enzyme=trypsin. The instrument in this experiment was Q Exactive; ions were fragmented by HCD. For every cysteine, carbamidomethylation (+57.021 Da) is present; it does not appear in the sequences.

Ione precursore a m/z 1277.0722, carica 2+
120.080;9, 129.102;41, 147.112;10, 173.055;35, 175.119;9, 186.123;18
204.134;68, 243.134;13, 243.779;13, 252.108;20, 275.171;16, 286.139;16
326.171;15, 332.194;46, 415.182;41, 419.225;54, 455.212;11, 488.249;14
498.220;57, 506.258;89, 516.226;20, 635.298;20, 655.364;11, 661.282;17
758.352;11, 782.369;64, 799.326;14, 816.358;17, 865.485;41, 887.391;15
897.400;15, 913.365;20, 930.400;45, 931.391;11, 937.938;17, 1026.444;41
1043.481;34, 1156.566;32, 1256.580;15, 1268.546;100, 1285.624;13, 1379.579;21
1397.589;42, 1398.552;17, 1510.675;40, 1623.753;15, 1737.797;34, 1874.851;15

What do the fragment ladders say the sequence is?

Precursor m/z 1277.0722 at 2+ works out to 2552.130 Da neutral mass.

y ladder (C-terminus first), start = water + proton (19.018):
y1 147.112: +128.094 = K
y2 204.134: +57.022 = G
y3 275.171: +71.037 = A
y4 332.194: +57.023 = G
y5 419.225: +87.031 = S
y6 506.258: +87.033 = S
y7 635.298: +129.040 = E
y8 782.369: +147.071 = F
y9 897.400: +115.031 = D
y10 1026.444: +129.044 = E
y? 1268.546: +242.102 = a gap that could be N + Q
y? 1397.589: +129.043 = E
y? 1510.675: +113.086 = L/I
y? 1623.753: +113.078 = L/I
y? 1737.797: +114.044 = N
y? 1874.851: +137.054 = H
From: last y ion; to: whole peptide (MH+); difference: 678.29 = an unread stretch

Take a proton (1.007) as the start and read the b series from the N-terminus:
b? 173.055: +172.048 = a gap that could be D + G
b? 286.139: +113.084 = L/I
b? 415.182: +129.043 = E
b? 516.226: +101.044 = T
b? 816.358: +300.132 = a gap that could be H + Y, or N + W
b? 930.400: +114.042 = N
b? 1043.481: +113.081 = L/I
b? 1156.566: +113.085 = L/I
b? 1285.624: +129.058 = E

From b 516.226, y 1874.851 and the neutral mass: 163.07 = Y

Sequence with mass gaps: (172.048 Da)LETYHNLLE(242.102 Da)EDFESSGAGK. Leu and Ile weigh the same, so both are written L.

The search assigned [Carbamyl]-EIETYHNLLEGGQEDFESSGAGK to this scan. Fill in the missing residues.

[Carbamyl]-E accounts for the 172.048 gap (calc. 172.048).
GGQ accounts for the 242.102 gap (calc. 242.102).
Peptide mass: 2552.130 Da (calculated).

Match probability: 90%
Assigned peaks: imm F = 120.08, y1-H2O = 129.10, y1 = 147.11, b1 = 173.06, y2-H2O = 186.12, y2 = 204.13, int IE = 243.13, int HN = 252.11, y3 = 275.17, b2 = 286.14, y4 = 332.19, b3 = 415.18, y5 = 419.23, y6-H2O = 488.25, b4-H2O = 498.22, y6 = 506.26, b4 = 516.23, y7 = 635.30, b5-H2O = 661.28, y8 = 782.37, b6 = 816.36, y9 = 897.40, b7-NH3 = 913.37, b7 = 930.40, y18++ = 937.94, y10 = 1026.44, b8 = 1043.48, b9 = 1156.57, y13 = 1268.55, b10 = 1285.62, y14-H2O = 1379.58, y14 = 1397.59, y15 = 1510.68, y16 = 1623.75, y17 = 1737.80, y18 = 1874.85